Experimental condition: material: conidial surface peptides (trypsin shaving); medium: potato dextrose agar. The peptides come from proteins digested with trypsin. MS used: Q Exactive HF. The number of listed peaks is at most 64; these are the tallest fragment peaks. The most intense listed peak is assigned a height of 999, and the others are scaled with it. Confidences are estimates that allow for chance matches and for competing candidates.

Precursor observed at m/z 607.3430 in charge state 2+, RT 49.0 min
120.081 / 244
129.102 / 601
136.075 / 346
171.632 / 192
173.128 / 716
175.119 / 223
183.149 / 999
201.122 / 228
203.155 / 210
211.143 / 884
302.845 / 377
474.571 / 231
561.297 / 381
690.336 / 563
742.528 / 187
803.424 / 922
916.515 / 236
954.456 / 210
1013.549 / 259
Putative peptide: TVPLIEGSLER, 0.99
Modified residues: none
Chemical formula: C53H92N14O18
Error: +0.0 ppm
Assigned peaks:
175.119 → y1+
561.297 → y5+
690.336 → y6+
803.424 → y7+
916.515 → y8+
1013.549 → y9+
201.122 → b2+
173.128 → a2+
183.149 → int(PL-CO)
211.143 → int(PL)